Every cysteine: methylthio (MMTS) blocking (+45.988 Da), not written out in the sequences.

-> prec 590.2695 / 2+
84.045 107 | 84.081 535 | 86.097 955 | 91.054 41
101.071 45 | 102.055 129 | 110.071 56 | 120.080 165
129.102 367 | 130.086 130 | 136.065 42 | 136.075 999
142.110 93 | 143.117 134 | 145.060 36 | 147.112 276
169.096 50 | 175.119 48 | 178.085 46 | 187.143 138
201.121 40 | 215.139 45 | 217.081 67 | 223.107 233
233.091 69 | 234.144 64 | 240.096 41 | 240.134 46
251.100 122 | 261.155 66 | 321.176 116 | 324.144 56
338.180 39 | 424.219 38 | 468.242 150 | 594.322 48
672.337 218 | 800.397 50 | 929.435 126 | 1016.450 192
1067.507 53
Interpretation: YSEQGFFSSK
Confidence: high
Mods: none
Formula: C54H74N12O18
Calculated monoisotopic mass: 1178.5244 Da
Share of listed intensity explained: 66%
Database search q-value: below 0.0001
Observed mass: 1178.524 Da
Residues the ladder does not order: G5-F6
Marked peaks: 147.112: y1, 234.144: y2, 321.176: y3, 468.242: y4, 672.337: y6, 800.397: y7, 929.435: y8, 1016.450: y9, 251.100: b2, 129.102: y1-H2O, 130.086: y1-NH3, 233.091: b2-H2O, 223.107: a2, 217.081: int. SE, 84.045: Imm-E-H2O, 84.081: Imm-K-NH3, 101.071: Imm-Q, 102.055: Imm-E, 120.080: Imm-F, 136.075: Imm-Y

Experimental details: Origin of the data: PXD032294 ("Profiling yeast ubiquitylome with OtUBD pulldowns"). Origin (species): Saccharomyces cerevisiae. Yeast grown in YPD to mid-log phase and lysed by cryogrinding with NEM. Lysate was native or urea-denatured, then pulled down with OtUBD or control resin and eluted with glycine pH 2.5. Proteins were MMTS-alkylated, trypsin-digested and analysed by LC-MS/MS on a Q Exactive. The sample: material: whole cell lysate, affinity pulldown eluate; medium: YPD; time: mid-exponential phase. For digestion, trypsin was used. Acquisition instrument: Q Exactive.